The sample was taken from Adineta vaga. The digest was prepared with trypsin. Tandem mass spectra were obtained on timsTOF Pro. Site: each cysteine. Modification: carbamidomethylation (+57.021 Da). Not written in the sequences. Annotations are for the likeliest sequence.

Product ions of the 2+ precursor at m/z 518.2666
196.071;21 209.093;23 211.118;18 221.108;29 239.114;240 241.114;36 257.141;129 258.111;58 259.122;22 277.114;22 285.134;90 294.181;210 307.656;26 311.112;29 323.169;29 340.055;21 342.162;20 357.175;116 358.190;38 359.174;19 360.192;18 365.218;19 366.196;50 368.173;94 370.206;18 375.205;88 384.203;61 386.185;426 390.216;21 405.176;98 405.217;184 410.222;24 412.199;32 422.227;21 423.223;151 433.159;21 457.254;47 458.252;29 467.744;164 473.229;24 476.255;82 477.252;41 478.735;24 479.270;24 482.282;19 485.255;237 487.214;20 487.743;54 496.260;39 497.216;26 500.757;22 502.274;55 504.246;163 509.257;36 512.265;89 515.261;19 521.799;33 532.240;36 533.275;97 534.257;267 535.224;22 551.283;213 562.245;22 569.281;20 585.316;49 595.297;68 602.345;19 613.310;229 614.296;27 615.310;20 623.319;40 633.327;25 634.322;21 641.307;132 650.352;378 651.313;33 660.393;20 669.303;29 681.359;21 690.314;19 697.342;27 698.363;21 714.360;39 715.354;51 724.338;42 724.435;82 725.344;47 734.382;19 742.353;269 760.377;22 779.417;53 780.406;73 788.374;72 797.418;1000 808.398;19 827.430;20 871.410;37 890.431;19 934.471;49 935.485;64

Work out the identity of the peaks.
294.18 y2 +FK | 423.22 y3 +E | 551.28 y4 +Q | 650.35 y5 +V | 797.42 y6 +F | 934.47 y7 +H | 467.74 y7(2+) | 239.11 b2 +TH | 386.19 b3 +F | 485.26 b4 +V | 613.31 b5 +Q | 742.35 b6 +E | 405.22 y3-H2O | 533.28 y4-H2O | 534.26 y4-NH3 | 633.33 y5-NH3 | 779.42 y6-H2O | 221.11 b2-H2O | 368.17 b3-H2O | 595.30 b5-H2O | 724.34 b6-H2O | 871.41 b7-H2O | 211.12 a2 | 358.19 a3 | 457.25 a4 | 585.32 a5 | 714.36 a6 | 509.26 prec-H2O(2+) | 257.14 int HF-CO | 258.11 int QE | 285.13 int HF | 357.18 int VQE | 375.21 int FVQ | 384.20 int HFV | 405.18 int QEF | 504.25 int FVQE | 512.27 int HFVQ

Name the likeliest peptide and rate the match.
{"THFVQEFK": "99%"}

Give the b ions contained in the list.
b2, b3, b4, b5 and b6.

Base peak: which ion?
The identity of the m/z 797.418 peak is y6: the last 6 residues (FVQEFK), charge 1+.

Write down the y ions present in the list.
y2, y3, y4, y5, y6 and y7.

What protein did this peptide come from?
Heat shock protein 70 (JYZ213_LOCUS12880, A0A814CR93, Adineta steineri), residues 237 to 244; it is shared, with other genes numbering 7.